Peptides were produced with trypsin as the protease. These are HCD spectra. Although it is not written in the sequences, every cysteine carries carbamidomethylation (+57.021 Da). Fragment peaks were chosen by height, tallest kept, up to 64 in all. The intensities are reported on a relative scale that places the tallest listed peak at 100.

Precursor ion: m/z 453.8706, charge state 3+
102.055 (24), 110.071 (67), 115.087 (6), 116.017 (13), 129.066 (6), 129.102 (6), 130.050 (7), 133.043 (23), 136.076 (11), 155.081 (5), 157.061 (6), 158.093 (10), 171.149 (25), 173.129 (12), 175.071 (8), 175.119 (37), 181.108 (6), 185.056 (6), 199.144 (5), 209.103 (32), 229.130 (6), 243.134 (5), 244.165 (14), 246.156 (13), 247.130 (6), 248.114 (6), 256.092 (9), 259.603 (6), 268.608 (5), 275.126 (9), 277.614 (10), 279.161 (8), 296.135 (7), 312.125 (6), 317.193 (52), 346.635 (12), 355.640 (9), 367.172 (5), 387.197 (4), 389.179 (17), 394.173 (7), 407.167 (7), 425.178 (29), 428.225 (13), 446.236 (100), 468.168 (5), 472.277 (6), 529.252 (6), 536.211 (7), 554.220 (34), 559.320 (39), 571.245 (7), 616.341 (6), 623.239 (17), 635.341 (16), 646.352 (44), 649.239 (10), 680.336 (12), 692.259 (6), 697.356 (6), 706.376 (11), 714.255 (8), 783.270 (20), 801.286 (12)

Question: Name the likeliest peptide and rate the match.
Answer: {"HASEECSLEAAR": 0.99}

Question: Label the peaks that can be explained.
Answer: 175.12 [y1] | 246.16 [y2] | 317.19 [y3] | 446.24 [y4] | 559.32 [y5] | 646.35 [y6] | 209.10 [b2] | 296.14 [b3] | 425.18 [b4] | 554.22 [b5] | 277.61 [b5 2+] | 714.26 [b6] | 801.29 [b7] | 158.09 [y1-NH3] | 229.13 [y2-NH3] | 428.23 [y4-H2O] | 407.17 [b4-H2O] | 536.21 [b5-H2O] | 268.61 [b5-H2O 2+] | 783.27 [b7-H2O] | 181.11 [a2] | 243.13 [int. LE] | 102.06 [imm(E)] | 110.07 [imm(H)] | 133.04 [imm(C(cam))]

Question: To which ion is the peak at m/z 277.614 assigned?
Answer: m/z 277.614 is identified as b5 2+, representing the first 5 residues (HASEE), charge 2+.

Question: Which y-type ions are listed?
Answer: y1, y2, y3, y4, y5 and y6.

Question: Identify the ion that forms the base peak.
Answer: It is y4 at m/z 446.236: the last 4 residues (EAAR), charge 1+.

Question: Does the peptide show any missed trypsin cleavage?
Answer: None present.